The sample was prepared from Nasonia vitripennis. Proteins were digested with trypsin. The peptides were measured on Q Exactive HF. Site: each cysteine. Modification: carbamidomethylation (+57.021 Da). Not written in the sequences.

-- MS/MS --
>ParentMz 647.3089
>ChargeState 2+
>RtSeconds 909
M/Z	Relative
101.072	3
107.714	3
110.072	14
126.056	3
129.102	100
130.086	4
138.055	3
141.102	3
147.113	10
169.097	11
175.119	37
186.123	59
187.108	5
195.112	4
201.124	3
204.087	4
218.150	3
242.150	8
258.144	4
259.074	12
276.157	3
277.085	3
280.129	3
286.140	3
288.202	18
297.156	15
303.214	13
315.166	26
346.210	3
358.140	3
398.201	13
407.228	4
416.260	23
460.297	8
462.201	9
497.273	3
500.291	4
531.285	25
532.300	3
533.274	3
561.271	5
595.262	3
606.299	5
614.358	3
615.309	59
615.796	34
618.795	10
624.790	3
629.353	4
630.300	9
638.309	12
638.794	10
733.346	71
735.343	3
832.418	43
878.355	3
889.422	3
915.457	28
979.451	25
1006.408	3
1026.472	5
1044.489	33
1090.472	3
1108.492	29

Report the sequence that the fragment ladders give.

Neutral mass 1292.603 Da (precursor m/z 647.3089, 2+).

Starting from water plus a proton (19.018), the y series reads from the C-terminus:
y1 175.119: +156.101 = R
y2 288.202: +113.083 = L/I
y3 416.260: +128.058 = Q
y4 531.285: +115.025 = D
y6 733.346: +202.061 = possibly A + M, or D + S (order not shown)
y7 832.418: +99.072 = V
y8 979.451: +147.033 = M(+15.99)
y9 1108.492: +129.041 = E
From the last y ion up to MH+: 185.12 = possibly G + K (order not shown)

The b ions, taken from the N-terminus, build up from a proton (1.007):
b2 186.123: +185.116 = possibly G + K (order not shown)
b3 315.166: +129.043 = E
b4 462.201: +147.035 = M(+15.99)
b5 561.271: +99.070 = V
b? 878.355: +317.084 = an unresolved gap
b? 1006.408: +128.053 = Q
The gap from the last b ion to the whole peptide (MH+, less water) is 269.19, which corresponds to possibly L/I + R (order not shown)

Reading, N- to C-terminus: <gap 185.116>EM(+15.99)V<gap 202.061>DQLR (unresolved stretches are given as masses). L stands for leucine or isoleucine, which have the same mass.

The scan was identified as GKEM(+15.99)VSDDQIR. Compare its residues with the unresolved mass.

185.116 = GK (calculated 185.116)
202.061 = SD (calculated 202.059)
Peptide mass: 1292.603 Da (calculated).

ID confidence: 0.99
Peak annotations: y1 at 175.119, y2 at 288.202, y3 at 416.260, y4 at 531.285, y6 at 733.346, y7 at 832.418, y8 at 979.451, y9 at 1108.492, y10++ at 618.795, b2 at 186.123, b3 at 315.166, b4 at 462.201, b5 at 561.271, b8 at 878.355, b9 at 1006.408, y8-CH4SO at 915.457, y9-CH4SO at 1044.489, y9-H2O at 1090.472, b2-NH3 at 169.097, b3-H2O at 297.156, b4-CH4SO at 398.201, b5-CH4SO at 497.273, a5 at 533.274, p-CH4SO++ at 615.309, p-H2O++ at 638.309, p-NH3++ at 638.794, int. VS at 187.108, int. QI at 242.150, int. KE at 258.144, int. EM(+15.99)-H2O at 259.074, int. EM(+15.99) at 277.085, imm Q at 101.072